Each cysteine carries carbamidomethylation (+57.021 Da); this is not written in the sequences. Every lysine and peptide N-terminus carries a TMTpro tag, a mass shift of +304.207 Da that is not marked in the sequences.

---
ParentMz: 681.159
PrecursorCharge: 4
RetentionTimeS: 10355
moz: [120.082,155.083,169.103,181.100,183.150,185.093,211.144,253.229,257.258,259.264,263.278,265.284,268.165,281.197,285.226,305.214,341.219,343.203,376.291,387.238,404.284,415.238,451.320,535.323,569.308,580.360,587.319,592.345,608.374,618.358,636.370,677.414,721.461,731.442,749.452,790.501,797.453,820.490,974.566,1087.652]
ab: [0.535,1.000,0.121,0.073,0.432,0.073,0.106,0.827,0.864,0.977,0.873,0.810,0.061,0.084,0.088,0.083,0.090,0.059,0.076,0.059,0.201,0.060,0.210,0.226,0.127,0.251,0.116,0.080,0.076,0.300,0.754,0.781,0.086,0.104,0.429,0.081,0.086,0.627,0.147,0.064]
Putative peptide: VMTIAPGLFATPLLTTLPEK
Estimated confidence: 99%
Mods: only the fixed ones
Calculated monoisotopic mass: 2720.6047 Da
Bonds covered: 11 of 19
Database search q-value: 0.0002
Observed mass: 2720.607 Da
Peak assignments: immonium F = 120.082, int PG = 155.083, int PL-CO = 183.150, int PL = 211.144, int PGL = 268.165, intact tag = 305.214, a1 = 376.291, y4-NH3++ = 387.238, b1 = 404.284, y1 = 451.320, b2 = 535.323, y2 = 580.360, int PGLFAT = 587.319, a3 = 608.374, b3-H2O = 618.358, b3 = 636.370, y3 = 677.414, a4 = 721.461, b4-H2O = 731.442, b4 = 749.452, y4 = 790.501, b5 = 820.490, b7 = 974.566, b8 = 1087.652

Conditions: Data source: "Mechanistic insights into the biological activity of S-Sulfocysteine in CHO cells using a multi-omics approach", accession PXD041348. In terms of species, the sample is from Cricetulus griseus. Sample details: run type: fraction series; strain: CHO-K1 GS; material: cells; extract: tryptic peptides, high pH reversed-phase fraction; fraction: fraction 4. Digestion: trypsin. What were the spectra measured on? timsTOF Pro.